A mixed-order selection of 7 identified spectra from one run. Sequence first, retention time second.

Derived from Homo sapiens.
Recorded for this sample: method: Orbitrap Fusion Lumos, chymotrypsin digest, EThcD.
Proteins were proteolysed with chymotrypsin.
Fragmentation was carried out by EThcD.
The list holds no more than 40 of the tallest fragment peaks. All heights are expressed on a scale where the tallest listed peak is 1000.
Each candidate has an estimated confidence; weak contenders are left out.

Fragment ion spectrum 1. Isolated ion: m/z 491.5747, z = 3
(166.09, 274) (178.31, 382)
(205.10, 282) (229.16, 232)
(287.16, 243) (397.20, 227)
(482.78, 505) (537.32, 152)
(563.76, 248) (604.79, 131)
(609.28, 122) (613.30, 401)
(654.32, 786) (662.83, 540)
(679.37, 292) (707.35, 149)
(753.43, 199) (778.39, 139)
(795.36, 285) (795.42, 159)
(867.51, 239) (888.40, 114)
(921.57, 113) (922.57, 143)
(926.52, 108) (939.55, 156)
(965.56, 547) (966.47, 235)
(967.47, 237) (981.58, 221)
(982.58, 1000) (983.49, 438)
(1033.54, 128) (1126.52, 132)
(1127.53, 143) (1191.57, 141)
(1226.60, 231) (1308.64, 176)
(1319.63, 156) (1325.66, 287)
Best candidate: HQNDPWHPPVVF 99%
Peak identities:
mz,ion
166.09,y1
679.37,z6
1191.57,z10
1319.63,z11
604.79,b10++
654.32,b11++
397.20,c3
609.28,c5
795.36,c6
1126.52,c9
563.76,c9++
613.30,c10++
662.83,c11++
1127.53,c9 iso1
Retention time: 79.9 min

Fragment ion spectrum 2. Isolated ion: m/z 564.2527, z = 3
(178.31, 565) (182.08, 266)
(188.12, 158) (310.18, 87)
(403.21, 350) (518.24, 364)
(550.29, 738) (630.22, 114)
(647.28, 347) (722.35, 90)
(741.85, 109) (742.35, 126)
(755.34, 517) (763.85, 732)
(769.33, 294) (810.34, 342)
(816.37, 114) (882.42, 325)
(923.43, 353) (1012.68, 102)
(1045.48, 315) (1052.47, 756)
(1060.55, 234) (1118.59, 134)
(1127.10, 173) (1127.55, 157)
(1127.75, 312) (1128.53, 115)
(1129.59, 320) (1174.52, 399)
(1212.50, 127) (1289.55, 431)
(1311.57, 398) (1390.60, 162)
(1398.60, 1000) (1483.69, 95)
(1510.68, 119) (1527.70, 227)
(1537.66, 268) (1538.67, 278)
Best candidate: HFTDEYLEC[Carbamidomethyl]VSKY 99%
Peak identities:
mz,ion
182.08,y1
310.18,y2
769.33,z6
882.42,z7
1045.48,z8
1174.52,z9
1289.55,z10
1390.60,z11
1537.66,z12
755.34,b12++
403.21,c3
518.24,c4
647.28,c5
810.34,c6
923.43,c7
1052.47,c8
1212.50,c9
1311.57,c10
1398.60,c11
763.85,c12++
1538.67,z12+H
Retention time: 76.2 min

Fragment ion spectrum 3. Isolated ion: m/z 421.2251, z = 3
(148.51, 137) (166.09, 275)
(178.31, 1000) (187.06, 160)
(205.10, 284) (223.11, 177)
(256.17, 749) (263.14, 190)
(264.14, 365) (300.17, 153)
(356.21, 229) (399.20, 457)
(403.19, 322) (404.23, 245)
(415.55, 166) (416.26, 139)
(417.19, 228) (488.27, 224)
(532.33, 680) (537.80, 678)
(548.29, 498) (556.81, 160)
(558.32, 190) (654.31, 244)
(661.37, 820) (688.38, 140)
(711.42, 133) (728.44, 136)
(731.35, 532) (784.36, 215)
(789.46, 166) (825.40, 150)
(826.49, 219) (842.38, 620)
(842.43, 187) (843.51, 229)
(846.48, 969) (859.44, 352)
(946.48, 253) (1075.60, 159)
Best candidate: WISKEKGEVW 99%
Peak identities:
mz,ion
205.10,y1
417.19,z3
731.35,z6
859.44,z7
946.48,z8
300.17,b2
404.23,c3
532.33,c4
661.37,c5
789.46,c6
846.48,c7
488.27,c8++
537.80,c9++
415.55,parent-NH3+++
Retention time: 36.2 min

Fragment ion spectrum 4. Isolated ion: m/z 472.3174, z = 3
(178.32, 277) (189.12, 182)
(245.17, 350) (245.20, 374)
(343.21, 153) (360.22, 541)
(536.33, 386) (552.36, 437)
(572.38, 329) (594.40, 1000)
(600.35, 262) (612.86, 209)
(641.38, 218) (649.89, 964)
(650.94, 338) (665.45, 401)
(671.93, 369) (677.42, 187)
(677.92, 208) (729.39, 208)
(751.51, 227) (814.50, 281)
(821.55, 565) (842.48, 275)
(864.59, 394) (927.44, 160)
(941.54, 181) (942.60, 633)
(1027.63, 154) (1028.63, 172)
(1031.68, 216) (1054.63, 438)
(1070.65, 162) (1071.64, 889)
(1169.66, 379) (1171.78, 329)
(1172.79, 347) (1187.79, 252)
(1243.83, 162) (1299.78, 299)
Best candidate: RALPPLRLPRLL 99%
Peak identities:
mz,ion
751.51,z6
864.59,z7
1171.78,z10
245.17,c2
552.36,c5
665.45,c6
821.55,c7
1031.68,c9
650.94,c11++
1172.79,z10+H
1243.83,z11+H
Retention time: 85.5 min

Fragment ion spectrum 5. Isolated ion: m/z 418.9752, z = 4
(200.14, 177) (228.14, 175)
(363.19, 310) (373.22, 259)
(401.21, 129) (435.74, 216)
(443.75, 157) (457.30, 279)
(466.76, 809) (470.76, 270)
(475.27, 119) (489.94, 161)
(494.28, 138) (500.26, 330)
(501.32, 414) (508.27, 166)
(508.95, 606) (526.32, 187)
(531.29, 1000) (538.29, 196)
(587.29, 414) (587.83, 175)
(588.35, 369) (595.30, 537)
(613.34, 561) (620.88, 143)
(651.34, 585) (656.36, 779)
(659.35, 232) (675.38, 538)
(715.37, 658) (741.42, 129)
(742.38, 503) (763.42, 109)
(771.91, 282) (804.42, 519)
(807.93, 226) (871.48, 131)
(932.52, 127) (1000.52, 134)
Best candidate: NLQKSSEKELHRGF 99%
Peak identities:
mz,ion
443.75,y7++
508.27,y8++
595.30,y10++
659.35,y11++
363.19,z3
613.34,z5
742.38,z6
435.74,z7++
500.26,z8++
587.29,z10++
651.34,z11++
715.37,z12++
771.91,z13++
228.14,b2
373.22,c3
501.32,c4
588.35,c5
675.38,c6
804.42,c7
932.52,c8
466.76,c8++
531.29,c9++
587.83,c10++
656.36,c11++
489.94,c12+++
508.95,c13+++
871.48,z7+H
1000.52,z8+H
200.14,a2
Retention time: 12.2 min

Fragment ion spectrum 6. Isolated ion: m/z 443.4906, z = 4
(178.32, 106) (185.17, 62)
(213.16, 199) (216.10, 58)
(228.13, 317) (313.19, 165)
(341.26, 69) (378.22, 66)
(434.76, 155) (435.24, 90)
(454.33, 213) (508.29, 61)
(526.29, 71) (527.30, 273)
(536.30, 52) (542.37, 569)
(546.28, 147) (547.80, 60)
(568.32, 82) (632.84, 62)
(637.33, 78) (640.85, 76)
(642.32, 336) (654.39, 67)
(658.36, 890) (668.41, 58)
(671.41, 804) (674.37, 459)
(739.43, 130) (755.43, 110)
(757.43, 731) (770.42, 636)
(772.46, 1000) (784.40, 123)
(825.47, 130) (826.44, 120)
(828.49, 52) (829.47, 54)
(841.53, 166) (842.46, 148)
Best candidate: SQKFEKELSKVREY 99%
Peak identities:
mz,ion
640.85,y10++
842.46,y13++
568.32,z9++
632.84,z10++
770.42,z12++
216.10,b2
508.29,c4
637.33,c5
547.80,c9++
739.43,c12++
536.30,c13+++
Retention time: 24.9 min

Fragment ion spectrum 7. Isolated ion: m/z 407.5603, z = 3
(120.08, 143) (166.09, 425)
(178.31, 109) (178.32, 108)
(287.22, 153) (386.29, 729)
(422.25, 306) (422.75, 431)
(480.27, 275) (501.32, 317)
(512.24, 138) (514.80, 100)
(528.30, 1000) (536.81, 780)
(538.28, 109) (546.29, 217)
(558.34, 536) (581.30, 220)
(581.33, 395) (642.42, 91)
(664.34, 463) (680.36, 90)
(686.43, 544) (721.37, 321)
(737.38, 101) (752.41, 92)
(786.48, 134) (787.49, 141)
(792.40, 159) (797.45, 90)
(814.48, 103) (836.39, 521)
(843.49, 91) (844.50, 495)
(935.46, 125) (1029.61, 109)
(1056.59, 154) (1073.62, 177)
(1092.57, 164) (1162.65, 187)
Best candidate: LRVDGKTGDIF 99%
Peak identities:
mz,ion
166.09,y1
680.36,y6
737.38,y7
664.34,z6
721.37,z7
836.39,z8
935.46,z9
546.29,z10++
528.30,b10++
287.22,c2
386.29,c3
501.32,c4
558.34,c5
686.43,c6
787.49,c7
844.50,c8
422.75,c8++
480.27,c9++
536.81,c10++
1092.57,z10+H
843.49,c8-H
120.08,F immonium
Retention time: 47.7 min